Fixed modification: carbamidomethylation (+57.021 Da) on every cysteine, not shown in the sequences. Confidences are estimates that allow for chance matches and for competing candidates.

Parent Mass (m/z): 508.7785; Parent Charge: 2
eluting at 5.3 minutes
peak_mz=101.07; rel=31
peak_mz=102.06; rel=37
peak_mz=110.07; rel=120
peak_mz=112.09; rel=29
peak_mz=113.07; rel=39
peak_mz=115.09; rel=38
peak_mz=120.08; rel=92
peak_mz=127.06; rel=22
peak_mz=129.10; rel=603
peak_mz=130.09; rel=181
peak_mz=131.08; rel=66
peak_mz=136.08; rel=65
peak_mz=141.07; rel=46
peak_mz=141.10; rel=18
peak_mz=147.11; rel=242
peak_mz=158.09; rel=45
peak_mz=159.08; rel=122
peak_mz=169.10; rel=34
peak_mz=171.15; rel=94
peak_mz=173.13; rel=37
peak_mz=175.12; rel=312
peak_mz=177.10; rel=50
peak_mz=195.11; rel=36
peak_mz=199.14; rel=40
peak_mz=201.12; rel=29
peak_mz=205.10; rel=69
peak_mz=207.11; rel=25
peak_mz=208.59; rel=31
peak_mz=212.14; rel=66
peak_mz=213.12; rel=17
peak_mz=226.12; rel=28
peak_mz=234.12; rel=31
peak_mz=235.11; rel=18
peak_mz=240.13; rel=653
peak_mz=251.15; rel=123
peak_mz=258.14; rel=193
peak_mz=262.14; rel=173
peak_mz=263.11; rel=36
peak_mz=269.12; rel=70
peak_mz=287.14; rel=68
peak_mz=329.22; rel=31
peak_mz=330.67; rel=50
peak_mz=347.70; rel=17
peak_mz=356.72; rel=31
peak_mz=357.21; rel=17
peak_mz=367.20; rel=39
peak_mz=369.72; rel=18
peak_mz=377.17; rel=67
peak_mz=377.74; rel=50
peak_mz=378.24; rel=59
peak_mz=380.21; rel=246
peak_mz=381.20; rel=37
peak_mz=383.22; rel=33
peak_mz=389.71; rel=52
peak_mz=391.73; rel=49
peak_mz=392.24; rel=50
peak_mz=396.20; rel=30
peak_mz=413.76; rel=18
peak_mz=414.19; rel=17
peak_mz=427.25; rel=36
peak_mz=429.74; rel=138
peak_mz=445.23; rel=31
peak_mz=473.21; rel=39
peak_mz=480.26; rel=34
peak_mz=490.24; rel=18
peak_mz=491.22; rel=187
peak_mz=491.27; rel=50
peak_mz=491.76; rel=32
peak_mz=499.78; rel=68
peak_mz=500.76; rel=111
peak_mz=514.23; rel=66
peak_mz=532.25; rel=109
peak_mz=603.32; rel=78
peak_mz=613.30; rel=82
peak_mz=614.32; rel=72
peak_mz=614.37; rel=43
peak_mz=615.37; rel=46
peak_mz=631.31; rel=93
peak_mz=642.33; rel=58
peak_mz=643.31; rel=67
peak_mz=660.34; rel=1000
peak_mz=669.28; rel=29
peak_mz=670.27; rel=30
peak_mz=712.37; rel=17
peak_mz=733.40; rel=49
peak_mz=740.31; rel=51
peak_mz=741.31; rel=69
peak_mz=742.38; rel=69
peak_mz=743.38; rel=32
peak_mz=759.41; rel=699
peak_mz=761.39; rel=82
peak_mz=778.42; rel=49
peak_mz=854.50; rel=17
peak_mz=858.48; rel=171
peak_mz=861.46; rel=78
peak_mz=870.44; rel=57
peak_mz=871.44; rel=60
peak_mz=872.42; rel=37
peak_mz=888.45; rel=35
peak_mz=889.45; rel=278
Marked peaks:
mz,ion
147.11,y1+
262.14,y2+
603.32,y5+
660.34,y6+
330.67,y6++
759.41,y7+
380.21,y7++
858.48,y8+
429.74,y8++
480.26,y9++
159.08,b2+
258.14,b3+
357.21,b4+
870.44,b9+
129.10,y1-H2O+
130.09,y1-NH3+
642.33,y6-H2O+
643.31,y6-NH3+
742.38,y7-NH3+
141.07,b2-H2O+
240.13,b3-H2O+
131.08,a2+
329.22,a4+
499.78,p-H2O++
171.15,int VV-CO
173.13,int TV-CO
199.14,int VV
201.12,int TV
101.07,immonium Q
112.09,immonium R-NH3
871.44,b9+ isotope
First choice: GTVVGGRQDK
Match confidence: 99%
Formula: C41H73N15O15 | Calculated mass: 1015.5411 Da | Precursor mass error: +1.4 ppm | Explained intensity: 58% | Bonds covered: 7 of 9 | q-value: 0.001 | From protein: E3 UFM1-protein ligase 1 (UFL1, O94874) | Taxon: Homo sapiens | Order not fixed by the main ion series: G6-Q8

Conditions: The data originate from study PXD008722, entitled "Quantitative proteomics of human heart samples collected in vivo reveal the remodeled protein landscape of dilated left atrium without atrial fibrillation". Taxonomy: Homo sapiens. Experimental condition: material: right atrium biopsy; clinical group: mitral valve regurgitation; fraction: 6. Digested with trypsin. Instrument: Q Exactive, HCD.